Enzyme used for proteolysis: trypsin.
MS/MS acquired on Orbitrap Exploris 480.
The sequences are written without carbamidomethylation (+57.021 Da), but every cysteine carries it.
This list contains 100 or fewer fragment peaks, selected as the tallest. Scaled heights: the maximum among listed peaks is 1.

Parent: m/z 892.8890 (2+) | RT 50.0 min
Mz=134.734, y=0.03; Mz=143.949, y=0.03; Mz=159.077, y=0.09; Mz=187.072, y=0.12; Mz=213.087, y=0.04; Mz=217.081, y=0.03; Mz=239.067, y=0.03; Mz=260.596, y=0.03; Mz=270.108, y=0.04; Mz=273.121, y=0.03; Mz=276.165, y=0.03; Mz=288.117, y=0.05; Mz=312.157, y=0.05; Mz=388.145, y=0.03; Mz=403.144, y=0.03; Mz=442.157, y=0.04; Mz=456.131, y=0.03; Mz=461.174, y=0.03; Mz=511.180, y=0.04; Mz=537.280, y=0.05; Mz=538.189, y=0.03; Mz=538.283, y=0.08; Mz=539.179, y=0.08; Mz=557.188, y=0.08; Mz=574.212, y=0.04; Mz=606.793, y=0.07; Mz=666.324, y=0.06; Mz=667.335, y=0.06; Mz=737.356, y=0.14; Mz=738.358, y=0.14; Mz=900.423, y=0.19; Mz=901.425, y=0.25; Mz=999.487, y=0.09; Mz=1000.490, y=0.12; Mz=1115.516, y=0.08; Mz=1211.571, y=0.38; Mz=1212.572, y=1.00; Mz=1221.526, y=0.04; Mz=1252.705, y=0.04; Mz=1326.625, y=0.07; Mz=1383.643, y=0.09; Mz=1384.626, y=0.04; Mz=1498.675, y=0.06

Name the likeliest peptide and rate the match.
1. DATDGNPDVYAEFNTR [0.99]

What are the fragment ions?
a2 159.077
b2 187.072
b3-H2O 270.108
y2 276.165
b3 288.117
PDV internal 312.157
TDGN internal 388.145
b4 403.144
b5-H2O 442.157
y4 537.280
b6-NH3 557.188
b6 574.212
y5 666.324
y6 737.356
y7 900.423
y8 999.487
y10 1211.571

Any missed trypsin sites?
No missed sites.

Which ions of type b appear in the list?
b2, b3, b4 and b6.

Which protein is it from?
Probable carboxypeptidase AO090003000058 (AO090003000058, Q2UMC1, Aspergillus oryzae), residues 332 to 347.